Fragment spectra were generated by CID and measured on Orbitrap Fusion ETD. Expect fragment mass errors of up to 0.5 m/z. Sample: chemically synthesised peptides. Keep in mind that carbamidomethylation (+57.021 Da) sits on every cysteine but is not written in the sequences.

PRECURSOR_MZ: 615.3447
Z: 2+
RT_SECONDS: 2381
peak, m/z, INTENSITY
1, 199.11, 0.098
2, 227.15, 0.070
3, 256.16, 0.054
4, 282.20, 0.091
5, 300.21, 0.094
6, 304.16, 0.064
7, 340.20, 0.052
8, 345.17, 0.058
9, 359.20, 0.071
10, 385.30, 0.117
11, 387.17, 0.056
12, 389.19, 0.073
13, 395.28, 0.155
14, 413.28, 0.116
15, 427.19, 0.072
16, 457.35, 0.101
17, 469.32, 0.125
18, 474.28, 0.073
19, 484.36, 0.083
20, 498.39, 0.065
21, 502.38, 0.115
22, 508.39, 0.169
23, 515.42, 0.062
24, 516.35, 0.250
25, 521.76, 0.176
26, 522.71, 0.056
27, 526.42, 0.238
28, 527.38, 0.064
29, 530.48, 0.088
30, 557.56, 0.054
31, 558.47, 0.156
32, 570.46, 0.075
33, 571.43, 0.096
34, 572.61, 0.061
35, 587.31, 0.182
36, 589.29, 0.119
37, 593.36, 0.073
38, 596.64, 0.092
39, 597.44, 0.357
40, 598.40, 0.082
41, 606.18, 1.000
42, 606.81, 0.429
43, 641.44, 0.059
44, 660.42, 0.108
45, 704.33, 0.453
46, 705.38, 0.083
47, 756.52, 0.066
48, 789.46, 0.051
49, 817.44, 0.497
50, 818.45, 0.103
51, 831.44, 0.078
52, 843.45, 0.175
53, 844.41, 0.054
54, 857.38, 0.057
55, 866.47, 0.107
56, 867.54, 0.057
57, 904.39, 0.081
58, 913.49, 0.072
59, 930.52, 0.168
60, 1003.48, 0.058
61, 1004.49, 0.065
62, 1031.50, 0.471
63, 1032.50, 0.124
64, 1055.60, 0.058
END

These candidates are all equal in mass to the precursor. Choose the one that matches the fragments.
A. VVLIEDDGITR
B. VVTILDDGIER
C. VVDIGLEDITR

B (VVTILDDGIER).

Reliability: 0.99
Peak identities: 606.18 parent-H2O++, 817.44 y7+, 1031.50 y9+, 704.33 y6+, 516.35 y9++, 526.42 b5+, 508.39 b5-H2O+, 930.52 y8+, 395.28 b4-H2O+, 1032.50 y9+ isotope, 589.29 y5+, 385.30 a4+, 413.28 b4+, 818.45 y7+ isotope, 199.11 b2+, 300.21 b3+, 282.20 b3-H2O+, 705.38 y6+ isotope, 474.28 y4+, 913.49 y8-NH3+, 756.52 b7+, 498.39 a5+, 527.38 b5+ isotope, 304.16 y2+, 641.44 b6+, 1055.60 b10+